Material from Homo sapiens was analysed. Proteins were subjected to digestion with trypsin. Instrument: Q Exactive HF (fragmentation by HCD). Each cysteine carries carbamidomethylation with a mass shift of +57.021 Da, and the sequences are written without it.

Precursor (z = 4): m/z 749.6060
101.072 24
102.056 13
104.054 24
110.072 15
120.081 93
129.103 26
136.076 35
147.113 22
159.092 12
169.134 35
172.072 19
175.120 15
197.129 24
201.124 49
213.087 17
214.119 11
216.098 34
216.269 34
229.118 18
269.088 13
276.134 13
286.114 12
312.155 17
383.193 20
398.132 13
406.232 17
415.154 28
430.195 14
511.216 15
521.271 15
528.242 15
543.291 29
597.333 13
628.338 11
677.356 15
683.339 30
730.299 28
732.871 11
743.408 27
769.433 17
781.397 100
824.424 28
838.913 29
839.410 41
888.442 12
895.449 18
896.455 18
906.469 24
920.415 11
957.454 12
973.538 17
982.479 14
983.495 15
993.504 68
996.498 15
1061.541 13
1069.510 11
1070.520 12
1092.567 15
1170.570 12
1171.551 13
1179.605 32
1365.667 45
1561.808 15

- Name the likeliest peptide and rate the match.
  NGNELSDFQTNVDPVGESVSYSIHSTAK
Conf.: 0.99

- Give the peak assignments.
  y1 = 147.113, y4 = 406.232, y5 = 543.291, y7 = 743.408, y8 = 906.469, y9 = 993.504, y10 = 1092.567, y11 = 1179.605, y13 = 1365.667, y13 2+ = 683.339, y14 2+ = 732.871, y15 = 1561.808, y15 2+ = 781.397, y15 3+ = 521.271, y16 2+ = 838.913, y17 2+ = 888.442, b2 = 172.072, b3 = 286.114, b4 = 415.154, b5 = 528.242, b7 = 730.299, y1-H2O = 129.103, y2-NH3 = 201.124, b3-NH3 = 269.088, b4-NH3 = 398.132, b5-NH3 = 511.216, int(PV-CO) = 169.134, int(PV) = 197.129, int(DP) = 213.087, int(NV) = 214.119, int(TN) = 216.098, int(FQ) = 276.134, int(VDP) = 312.155, int(PVGE) = 383.193, immonium Q = 101.072, immonium E = 102.056, immonium H = 110.072, immonium F = 120.081, immonium Y = 136.076, y16 2+ iso1 = 839.410
Probable second peptide in the scan: DLNSQADSLMTSSAFDTSQVK, 3+, precursor 749.02. Ions: b2 = 229.118, b4 = 430.195, y8 = 895.449, y9 = 982.479, y11 = 1170.570